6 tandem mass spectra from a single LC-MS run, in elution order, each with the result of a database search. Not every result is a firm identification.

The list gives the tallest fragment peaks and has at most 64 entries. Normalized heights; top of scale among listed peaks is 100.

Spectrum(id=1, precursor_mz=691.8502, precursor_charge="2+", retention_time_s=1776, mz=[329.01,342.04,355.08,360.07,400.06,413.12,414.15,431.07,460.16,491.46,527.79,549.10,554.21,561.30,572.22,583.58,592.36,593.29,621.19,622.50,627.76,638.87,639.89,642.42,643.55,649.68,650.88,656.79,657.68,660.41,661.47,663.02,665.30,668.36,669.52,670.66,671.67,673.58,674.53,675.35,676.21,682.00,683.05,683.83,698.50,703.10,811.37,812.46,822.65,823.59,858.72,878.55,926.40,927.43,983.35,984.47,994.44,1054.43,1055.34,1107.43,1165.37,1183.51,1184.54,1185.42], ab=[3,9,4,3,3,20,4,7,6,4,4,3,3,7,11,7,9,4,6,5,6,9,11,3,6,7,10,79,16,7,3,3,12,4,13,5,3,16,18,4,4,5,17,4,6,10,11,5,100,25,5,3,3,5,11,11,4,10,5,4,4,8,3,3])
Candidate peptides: {"[+57.0215]-AAEAGDLHTALEK": "medium, 70%"}
What each peak is:
| m/z | ion |
|---|---|
| 460.16 | y4 |
| 561.30 | y5 |
| 811.37 | y7 |
| 926.40 | y8 |
| 983.35 | y9 |
| 1054.43 | y10 |
| 527.79 | y10++ |
| 1183.51 | y11 |
| 592.36 | y11++ |
| 627.76 | y12++ |
| 329.01 | b3 |
| 400.06 | b4 |
| 572.22 | b6 |
| 994.44 | b10 |
| 1107.43 | b11 |
| 683.05 | prec-H2O++ |
| 812.46 | y7 isotope |
| 1055.34 | y10 isotope |
| 1184.54 | y11 isotope |

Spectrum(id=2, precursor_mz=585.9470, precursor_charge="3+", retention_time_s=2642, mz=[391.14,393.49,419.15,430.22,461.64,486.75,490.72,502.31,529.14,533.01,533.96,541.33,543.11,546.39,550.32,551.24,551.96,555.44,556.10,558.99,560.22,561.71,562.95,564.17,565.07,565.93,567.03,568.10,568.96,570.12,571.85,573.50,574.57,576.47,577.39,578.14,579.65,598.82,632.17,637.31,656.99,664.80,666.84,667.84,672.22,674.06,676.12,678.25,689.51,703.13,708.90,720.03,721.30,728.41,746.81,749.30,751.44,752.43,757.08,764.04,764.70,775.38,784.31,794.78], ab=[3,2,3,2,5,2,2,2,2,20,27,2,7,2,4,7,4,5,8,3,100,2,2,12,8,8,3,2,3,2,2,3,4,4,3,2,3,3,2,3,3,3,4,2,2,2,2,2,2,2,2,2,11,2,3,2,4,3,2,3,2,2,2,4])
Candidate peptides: unknown

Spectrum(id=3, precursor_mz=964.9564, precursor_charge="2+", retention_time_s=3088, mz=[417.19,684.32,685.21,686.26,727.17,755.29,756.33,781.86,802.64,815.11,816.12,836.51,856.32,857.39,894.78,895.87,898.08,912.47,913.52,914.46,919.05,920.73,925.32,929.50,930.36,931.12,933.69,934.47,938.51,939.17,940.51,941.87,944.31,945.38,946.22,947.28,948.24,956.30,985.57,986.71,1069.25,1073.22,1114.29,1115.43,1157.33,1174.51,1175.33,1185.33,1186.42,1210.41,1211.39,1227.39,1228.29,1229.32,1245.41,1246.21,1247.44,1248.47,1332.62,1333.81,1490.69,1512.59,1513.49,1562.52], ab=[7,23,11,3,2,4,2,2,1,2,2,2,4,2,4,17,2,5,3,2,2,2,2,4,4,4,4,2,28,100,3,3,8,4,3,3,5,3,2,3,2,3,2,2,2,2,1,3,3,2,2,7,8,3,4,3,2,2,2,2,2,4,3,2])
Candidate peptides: {"[+57.0215]-YFAGTM[+15.9949]AEETAPAVLER": "medium, 70%"}
What each peak is:
| m/z | ion |
|---|---|
| 417.19 | y3 |
| 684.32 | y6 |
| 755.29 | y7 |
| 856.32 | y8 |
| 985.57 | y9 |
| 1332.62 | y12 |
| 944.31 | b8 |
| 1073.22 | b9 |
| 1245.41 | b11 |
| 1512.59 | b14 |
| 1227.39 | b11-H2O |
| 685.21 | y6 isotope |
| 756.33 | y7 isotope |
| 857.39 | y8 isotope |
| 945.38 | b8 isotope |
| 1333.81 | y12 isotope |
| 1513.49 | b14 isotope |

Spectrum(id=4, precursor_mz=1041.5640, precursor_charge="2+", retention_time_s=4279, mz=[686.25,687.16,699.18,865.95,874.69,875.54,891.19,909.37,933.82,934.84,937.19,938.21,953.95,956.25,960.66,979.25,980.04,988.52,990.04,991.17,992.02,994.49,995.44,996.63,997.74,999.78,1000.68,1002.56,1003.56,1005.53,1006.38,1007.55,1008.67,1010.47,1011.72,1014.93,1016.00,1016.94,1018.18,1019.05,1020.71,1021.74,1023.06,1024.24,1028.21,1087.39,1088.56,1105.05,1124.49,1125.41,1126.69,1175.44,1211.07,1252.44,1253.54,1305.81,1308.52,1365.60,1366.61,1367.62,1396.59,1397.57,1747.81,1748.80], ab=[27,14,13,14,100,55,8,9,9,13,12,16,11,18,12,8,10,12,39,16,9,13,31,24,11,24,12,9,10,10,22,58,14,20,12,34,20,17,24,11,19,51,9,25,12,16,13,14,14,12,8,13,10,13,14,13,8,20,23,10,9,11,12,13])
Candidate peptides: {"[+57.0215]-NYPATIIQEPLVLTEPAR": "very low, 35%"}
What each peak is:
| m/z | ion |
|---|---|
| 686.25 | y6 |
| 995.44 | y9 |
| 1124.49 | y10 |
| 1252.44 | y11 |
| 1365.60 | y12 |
| 1747.81 | y16 |
| 874.69 | y16++ |
| 1087.39 | b9 |
| 1396.59 | b12 |
| 699.18 | b6-H2O |
| 687.16 | y6 isotope |
| 996.63 | y9 isotope |
| 1088.56 | b9 isotope |
| 1125.41 | y10 isotope |
| 1748.80 | y16 isotope |

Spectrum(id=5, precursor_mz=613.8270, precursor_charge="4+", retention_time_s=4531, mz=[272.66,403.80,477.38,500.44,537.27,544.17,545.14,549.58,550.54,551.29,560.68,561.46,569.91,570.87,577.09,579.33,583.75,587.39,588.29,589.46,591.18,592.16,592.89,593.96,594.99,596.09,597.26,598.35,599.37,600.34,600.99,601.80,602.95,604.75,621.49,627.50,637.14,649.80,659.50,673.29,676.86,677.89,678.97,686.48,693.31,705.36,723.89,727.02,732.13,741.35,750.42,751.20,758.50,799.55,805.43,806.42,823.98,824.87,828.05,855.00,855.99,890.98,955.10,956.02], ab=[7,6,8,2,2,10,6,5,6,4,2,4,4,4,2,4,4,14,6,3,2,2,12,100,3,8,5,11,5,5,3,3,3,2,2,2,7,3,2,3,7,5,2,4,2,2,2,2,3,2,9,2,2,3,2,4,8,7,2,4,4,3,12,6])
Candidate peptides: {"VLRPGGLLFFWEH[+57.0215]VAEPQGSR": "very low, 30%", "VLRPGGLLFFWE[+57.0215]HVAEPQGSR": "very low, 10%"}
The site of the modification is ambiguous.
What each peak is (first sequence):
| m/z | ion |
|---|---|
| 544.17 | y5 |
| 673.29 | y6 |
| 676.86 | y11++ |
| 750.42 | y12++ |
| 587.39 | y14+++ |
| 693.31 | b7 |
| 806.42 | b8 |
| 593.96 | b15+++ |
| 955.10 | b16++ |

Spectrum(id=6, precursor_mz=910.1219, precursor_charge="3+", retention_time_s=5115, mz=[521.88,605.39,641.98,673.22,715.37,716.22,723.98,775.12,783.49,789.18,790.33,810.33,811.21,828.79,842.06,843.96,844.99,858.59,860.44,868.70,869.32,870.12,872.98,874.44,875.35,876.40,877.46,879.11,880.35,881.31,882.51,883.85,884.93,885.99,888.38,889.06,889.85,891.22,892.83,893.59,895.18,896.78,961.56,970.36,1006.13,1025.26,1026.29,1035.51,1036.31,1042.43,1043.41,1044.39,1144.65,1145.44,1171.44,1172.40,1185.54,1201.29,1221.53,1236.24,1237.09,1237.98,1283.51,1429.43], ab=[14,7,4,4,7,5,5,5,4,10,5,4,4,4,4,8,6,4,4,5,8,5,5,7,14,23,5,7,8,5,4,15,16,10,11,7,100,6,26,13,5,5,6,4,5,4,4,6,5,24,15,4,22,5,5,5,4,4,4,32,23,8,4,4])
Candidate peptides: {"[+57.0215]-SIPVFNYQLYFQEPGVAEAELEK": "very low, 35%"}
What each peak is:
| m/z | ion |
|---|---|
| 789.18 | y7 |
| 888.38 | y8 |
| 1042.43 | y10 |
| 521.88 | y10++ |
| 1171.44 | y11 |
| 723.98 | y13++ |
| 1236.24 | y21++ |
| 843.96 | b13++ |
| 892.83 | b14++ |
| 970.36 | b16++ |
| 860.44 | b7-H2O |
| 883.85 | b14-H2O++ or b14-NH3++ |
| 790.33 | y7 isotope |
| 1043.41 | y10 isotope |

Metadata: Conditions of this sample: material: liver. The sample was digested using trypsin. Which fragmentation method? CID. Low-resolution MS/MS; allow 0.5 m/z on fragment masses.